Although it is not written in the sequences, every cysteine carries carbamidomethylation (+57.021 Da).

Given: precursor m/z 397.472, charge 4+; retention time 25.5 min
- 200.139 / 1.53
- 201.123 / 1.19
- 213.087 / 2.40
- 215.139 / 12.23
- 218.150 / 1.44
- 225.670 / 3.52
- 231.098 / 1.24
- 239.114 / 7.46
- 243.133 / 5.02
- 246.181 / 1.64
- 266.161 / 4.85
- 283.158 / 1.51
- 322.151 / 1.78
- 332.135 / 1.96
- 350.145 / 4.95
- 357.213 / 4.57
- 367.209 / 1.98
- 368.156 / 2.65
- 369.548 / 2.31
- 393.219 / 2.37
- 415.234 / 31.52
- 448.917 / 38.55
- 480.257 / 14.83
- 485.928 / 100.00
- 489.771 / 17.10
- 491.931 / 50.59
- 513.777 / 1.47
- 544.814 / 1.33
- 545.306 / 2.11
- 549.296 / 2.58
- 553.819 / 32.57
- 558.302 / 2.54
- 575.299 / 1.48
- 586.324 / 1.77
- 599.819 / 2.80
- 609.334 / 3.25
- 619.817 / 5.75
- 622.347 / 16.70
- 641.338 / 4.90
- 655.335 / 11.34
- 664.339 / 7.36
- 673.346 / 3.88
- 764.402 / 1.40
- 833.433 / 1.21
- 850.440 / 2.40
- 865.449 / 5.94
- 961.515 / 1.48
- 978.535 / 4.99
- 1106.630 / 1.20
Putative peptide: IETHKLTFRENAK, probability 99%
Mods: none; Formula: C70H115N21O21; Bond coverage: 8 of 12; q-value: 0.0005; Source protein: Microtubule-associated protein tau (MAPT, P10636); Residues: 688-700; Species: Homo sapiens; Order not fixed by the main ion series: F8-N11, A12-K13
Identified fragments: 200.139 y2-H2O, 201.123 y2-NH3, 213.087 int. ET-H2O, 215.139 a2, 218.150 y2, 231.098 int. ET, 239.114 int. TH, 243.133 b2, 266.161 int. HK, 350.145 int. ETH-H2O, 367.209 int. THK, 368.156 int. ETH, 369.548 y9+++, 393.219 p-NH3++++, 415.234 y10+++, 448.917 y11+++, 489.771 y8++, 491.931 y12+++, 544.814 y9-H2O++, 545.306 y9-NH3++, 553.819 y9++, 609.334 b5, 622.347 y10++, 764.402 y6, 865.449 y7, 961.515 y8-NH3, 978.535 y8, 1106.630 y9

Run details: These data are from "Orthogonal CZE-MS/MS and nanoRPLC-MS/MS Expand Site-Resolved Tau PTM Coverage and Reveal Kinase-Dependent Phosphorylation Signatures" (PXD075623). The sample is from Homo sapiens. Conditions of this sample: material: recombinant tau protein; treatment: GSK3β in vitro phosphorylation; tau isoform: 2N4R. The proteins underwent trypsin digestion. The fragmentation method was HCD, and the measurements were made on Orbitrap Exploris 480.